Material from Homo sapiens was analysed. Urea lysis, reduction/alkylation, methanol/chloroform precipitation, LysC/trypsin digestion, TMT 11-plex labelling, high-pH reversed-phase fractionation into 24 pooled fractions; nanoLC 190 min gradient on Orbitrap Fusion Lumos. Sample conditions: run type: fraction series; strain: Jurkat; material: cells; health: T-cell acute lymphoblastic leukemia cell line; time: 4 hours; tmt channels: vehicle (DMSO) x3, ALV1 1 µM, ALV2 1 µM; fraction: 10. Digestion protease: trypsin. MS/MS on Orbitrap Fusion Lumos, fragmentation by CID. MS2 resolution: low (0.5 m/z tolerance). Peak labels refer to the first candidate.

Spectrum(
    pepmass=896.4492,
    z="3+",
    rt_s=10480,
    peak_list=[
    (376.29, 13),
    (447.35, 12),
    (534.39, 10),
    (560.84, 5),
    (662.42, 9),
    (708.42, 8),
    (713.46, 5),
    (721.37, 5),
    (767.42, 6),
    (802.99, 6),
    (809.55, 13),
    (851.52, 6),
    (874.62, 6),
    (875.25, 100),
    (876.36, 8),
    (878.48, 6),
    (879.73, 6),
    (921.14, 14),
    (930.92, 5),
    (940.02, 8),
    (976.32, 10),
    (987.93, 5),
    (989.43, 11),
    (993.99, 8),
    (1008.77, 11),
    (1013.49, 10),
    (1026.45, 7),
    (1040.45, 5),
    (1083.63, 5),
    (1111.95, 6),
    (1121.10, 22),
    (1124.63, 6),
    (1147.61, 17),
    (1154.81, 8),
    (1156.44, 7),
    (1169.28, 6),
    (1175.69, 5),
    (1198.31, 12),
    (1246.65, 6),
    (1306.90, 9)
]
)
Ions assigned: 1121.10 b19++ | 1147.61 a9 or b20-H2O++ | 376.29 y1 | 809.55 y5 | 447.35 y2 | 989.43 b7 | 1013.49 b17++ | 534.39 y3 | 662.42 y4 | 708.42 b4 | 940.02 b16++ | 1111.95 b19-H2O++ | 874.62 b15-H2O++ | 1246.65 b10 | 721.37 y11++ | 930.92 b16-H2O++ | 1175.69 b9
Putative peptide: [TMT6plex]-SPM[Oxidation]FPALGEASSDDDLFQSAK[TMT6plex] (0.99)
Theoretical neutral mass: 2686.3202 Da
Bonds covered: 9 of 20
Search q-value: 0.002
Stretches of unproven order: S1-F4, P5-L7, G8-E9, S11-L16